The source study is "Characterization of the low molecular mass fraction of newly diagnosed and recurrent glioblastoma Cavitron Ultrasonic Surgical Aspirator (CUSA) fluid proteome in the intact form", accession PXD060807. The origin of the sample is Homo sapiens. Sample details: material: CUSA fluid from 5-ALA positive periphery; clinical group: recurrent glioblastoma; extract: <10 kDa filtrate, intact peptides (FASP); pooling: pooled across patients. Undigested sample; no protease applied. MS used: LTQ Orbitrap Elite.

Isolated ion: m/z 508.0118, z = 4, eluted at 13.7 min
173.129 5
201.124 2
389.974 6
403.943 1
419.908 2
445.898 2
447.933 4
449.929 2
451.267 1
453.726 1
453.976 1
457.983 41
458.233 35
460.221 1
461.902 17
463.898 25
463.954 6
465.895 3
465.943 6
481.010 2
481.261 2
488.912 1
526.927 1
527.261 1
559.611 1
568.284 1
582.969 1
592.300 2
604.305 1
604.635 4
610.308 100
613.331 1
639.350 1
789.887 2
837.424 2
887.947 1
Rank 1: SLPQKSHGRTQDENPVVH
Posterior probability: 90%
Modifications: none; Error: +2.2 ppm; Explained intensity: 68%; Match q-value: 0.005; From protein: Myelin basic protein (MBP, P02686); Position in protein: 205-222; Organism: Homo sapiens; Observed mass: 2028.018 Da; Order not fixed by the main ion series: S1-L2, P3-D12, P15-V16, V17-H18
Marked peaks:
* 610.308 = y16(3+)
* 457.983 = y16(4+)
* 458.233 = y16(4+) isotope
* 173.129 = a2
* 201.124 = b2
* 445.898 = b12(3+)
* 789.887 = b14(2+)
* 592.300 = b16(3+)
* 488.912 = b13(3+)
* 527.261 = b14(3+) isotope
* 460.221 = y8-H2O(2+)
* 451.267 = y4
* 887.947 = b16(2+)
* 526.927 = b14(3+)